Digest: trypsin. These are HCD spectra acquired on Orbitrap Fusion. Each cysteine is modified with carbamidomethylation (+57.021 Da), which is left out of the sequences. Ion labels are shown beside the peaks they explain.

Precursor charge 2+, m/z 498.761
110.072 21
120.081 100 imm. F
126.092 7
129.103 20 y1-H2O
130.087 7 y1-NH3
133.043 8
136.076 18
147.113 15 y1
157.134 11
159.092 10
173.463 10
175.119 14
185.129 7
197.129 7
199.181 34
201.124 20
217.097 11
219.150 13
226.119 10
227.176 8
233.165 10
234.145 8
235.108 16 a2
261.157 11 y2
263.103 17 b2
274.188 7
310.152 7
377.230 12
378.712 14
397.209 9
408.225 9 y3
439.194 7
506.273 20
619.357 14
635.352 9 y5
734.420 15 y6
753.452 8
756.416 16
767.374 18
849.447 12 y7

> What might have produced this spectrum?
- FDVNLFNK - 99%

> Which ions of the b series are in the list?
b2.

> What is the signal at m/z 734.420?
That's y6 at m/z 734.420, in other words the last 6 residues (VNLFNK), charge 1+.

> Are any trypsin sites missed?
None were missed.

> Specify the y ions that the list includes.
y1, y2, y3, y5, y6 and y7.